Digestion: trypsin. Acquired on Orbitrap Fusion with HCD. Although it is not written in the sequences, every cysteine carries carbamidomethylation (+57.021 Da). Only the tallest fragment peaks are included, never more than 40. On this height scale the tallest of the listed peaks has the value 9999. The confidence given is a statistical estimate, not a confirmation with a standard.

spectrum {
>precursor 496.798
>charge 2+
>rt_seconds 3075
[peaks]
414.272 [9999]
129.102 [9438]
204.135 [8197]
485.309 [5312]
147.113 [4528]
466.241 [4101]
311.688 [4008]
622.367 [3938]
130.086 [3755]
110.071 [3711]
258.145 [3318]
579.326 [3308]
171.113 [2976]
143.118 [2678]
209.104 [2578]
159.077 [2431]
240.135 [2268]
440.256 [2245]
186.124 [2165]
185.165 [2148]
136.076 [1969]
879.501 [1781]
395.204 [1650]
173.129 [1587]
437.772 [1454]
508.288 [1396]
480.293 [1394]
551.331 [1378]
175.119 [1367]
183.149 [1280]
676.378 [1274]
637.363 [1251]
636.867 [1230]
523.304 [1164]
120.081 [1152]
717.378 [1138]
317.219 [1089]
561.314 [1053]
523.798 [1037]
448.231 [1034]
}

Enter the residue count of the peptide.
A total of 10 residues.

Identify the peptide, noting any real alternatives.
LGSIHAPIGK, probability 99%

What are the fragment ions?
147.113 y1; 204.135 y2; 317.219 y3; 414.272 y4; 485.309 y5; 622.367 y6; 311.688 y6^2; 879.501 y9; 440.256 y9^2; 171.113 b2; 258.145 b3; 508.288 b5; 579.326 b6; 676.378 b7; 129.102 y1-H2O; 130.086 y1-NH3; 186.124 y2-H2O; 240.135 b3-H2O; 561.314 b6-H2O; 143.118 a2; 480.293 a5; 551.331 a6; 209.104 int. HA; 395.204 int. GSIH; 110.071 immonium H